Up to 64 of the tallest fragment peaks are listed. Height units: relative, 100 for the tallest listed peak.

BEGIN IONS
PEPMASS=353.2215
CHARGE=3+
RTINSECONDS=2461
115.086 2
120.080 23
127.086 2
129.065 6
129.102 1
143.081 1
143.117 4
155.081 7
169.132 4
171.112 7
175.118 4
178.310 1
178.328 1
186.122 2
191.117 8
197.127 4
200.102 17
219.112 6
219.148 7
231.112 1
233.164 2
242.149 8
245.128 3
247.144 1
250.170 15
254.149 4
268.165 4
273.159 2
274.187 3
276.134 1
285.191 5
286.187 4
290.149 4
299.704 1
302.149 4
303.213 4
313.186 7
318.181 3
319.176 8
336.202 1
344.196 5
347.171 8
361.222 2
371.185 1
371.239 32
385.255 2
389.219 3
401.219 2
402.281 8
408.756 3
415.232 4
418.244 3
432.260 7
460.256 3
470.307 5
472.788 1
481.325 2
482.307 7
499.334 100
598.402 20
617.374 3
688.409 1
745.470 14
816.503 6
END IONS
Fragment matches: 499.334 (y4); 120.080 (Imm-F); 598.402 (y5); 200.102 (GAA internal); 250.170 (y4^2+); 745.470 (y6); 242.149 (b3); 402.281 (y3); 347.171 (GAAF internal); 191.117 (AF-28 internal); 171.112 (b2); 313.186 (b4); 482.307 (y4-17); 432.260 (a5); 219.148 (FV-28 internal); 219.112 (AF internal); 816.503 (y7); 129.065 (GA internal); 344.196 (FVP internal); 285.191 (a4); 415.232 (AFVP internal); 197.127 (VP internal); 303.213 (y2); 290.149 (AAF internal); 286.187 (y2-17); 143.117 (a2); 169.132 (VP-28 internal); 408.756 (y7^2+); 460.256 (b5); 318.181 (AFV internal); 389.219 (AAFV internal); 481.325 (y4-18); 115.086 (AA-28 internal); 385.255 (y3-17); 299.704 (y5^2+); 129.102 (y1-18); 247.144 (FV internal); 472.788 (y9^2+); 143.081 (AA internal)
Possible identities: {"LGAAFVPVRK": "uncertain, 50%", "IGAAFVPVRK": "uncertain, 50%"}

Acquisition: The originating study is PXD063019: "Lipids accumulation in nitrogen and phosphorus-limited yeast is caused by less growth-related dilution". Organisms in this study: Yarrowia lipolytica and Rhodotorula toruloides. Recorded for this sample: strain: IFO0880; material: cells; method: label-free data-dependent acquisition, Orbitrap Fusion Lumos. Cleaved with trypsin. Fragmented by HCD.